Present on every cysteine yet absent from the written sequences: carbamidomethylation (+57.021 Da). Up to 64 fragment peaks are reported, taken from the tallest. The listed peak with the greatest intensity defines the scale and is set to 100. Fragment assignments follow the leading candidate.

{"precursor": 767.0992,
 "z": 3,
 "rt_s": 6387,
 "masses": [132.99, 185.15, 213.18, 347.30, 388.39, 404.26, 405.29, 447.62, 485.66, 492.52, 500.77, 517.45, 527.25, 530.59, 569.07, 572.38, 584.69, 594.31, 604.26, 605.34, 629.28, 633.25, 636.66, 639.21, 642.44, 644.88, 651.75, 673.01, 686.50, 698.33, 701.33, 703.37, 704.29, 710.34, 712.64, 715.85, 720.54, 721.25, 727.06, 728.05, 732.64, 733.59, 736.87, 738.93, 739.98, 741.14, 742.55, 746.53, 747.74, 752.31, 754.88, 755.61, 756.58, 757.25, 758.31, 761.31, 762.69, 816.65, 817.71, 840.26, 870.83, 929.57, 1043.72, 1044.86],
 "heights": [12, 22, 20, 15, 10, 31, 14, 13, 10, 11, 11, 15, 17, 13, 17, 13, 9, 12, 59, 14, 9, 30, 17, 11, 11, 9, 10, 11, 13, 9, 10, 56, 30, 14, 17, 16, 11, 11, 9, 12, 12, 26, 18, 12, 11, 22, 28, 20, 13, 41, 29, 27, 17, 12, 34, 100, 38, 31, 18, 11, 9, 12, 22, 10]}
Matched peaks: y3 = 347.30; y4 = 404.26; y5 = 517.45; y6 = 604.26; y7 = 703.37; y8 = 816.65; y9 = 929.57; y10 = 1043.72; b2 = 213.18; b12^2+ = 492.52; b13^2+ = 572.38; b9-H2O = 710.34; b16-H2O^2+ = 733.59; a2 = 185.15; precursor-H2O^3+ = 761.31; y6 M+1 = 605.34; y7 M+1 = 704.29; y8 M+1 = 817.71; y10 M+1 = 1044.86
Rank 1: IVTSGAGAAALACLNLLVSLGATR
Estimated probability: 0.90
Modifications: only the fixed ones; Formula: C99H175N29O31S; Calculated monoisotopic mass: 2298.2730 Da; Explained intensity: 42%; Observed mass: 2298.276 Da; Order not shown by the fragments: I1-V2, T3-A12, A22-R24

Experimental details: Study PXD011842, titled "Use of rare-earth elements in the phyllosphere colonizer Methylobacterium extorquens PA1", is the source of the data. The biological material was derived from Methylorubrum extorquens PA1. Sample details: strain: PA1; material: bacterial cells; setting: in planta (Arabidopsis thaliana phyllosphere). Proteolysis was carried out with trypsin. The fragmentation method was HCD, and the measurements were made on Orbitrap Fusion. The fragment scans are low resolution (about ±0.5 m/z).